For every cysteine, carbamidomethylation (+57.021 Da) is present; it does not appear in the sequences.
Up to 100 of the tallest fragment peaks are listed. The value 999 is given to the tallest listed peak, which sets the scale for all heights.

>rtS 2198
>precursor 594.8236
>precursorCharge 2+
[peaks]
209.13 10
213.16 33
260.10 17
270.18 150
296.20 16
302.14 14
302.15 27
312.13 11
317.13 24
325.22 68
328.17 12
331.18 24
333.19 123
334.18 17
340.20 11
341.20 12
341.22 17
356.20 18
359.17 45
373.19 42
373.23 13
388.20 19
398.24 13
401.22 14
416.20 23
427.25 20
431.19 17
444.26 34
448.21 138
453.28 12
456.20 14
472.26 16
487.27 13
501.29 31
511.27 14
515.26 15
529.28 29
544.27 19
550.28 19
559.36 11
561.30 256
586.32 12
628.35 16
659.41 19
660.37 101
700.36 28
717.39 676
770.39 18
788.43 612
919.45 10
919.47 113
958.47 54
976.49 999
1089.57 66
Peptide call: VIGMAGVLDSAR (very strong, 99%)
Modifications: none
Chemical formula: C50H89N15O16S
Mass error: -0.5 ppm
Cleavages seen: 9 of 11
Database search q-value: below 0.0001
Protein match: Malate dehydrogenase (mdh, B8GVT2)
What each peak is:
mz,ion
213.16,b2
260.10,int(GMA)
270.18,b3
317.13,int(GMAG)
333.19,y3
341.22,int(AGVL)
359.17,int(MAGV)
373.19,int(IGMA)
373.23,a4
401.22,b4
431.19,y4-NH3
444.26,a5
448.21,y4
472.26,b5
501.29,a6
511.27,b6-H2O
529.28,b6
544.27,y5-NH3
561.30,y5
628.35,b7
660.37,y6
700.36,y7-NH3
717.39,y7
788.43,y8
919.47,y9
958.47,y10-H2O
976.49,y10
1089.57,y11

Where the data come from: Species of origin: Caulobacter vibrioides NA1000. The sample: strain: NA1000; material: whole cells. Enzymatic digestion was performed using trypsin. Measured on timsTOF Pro.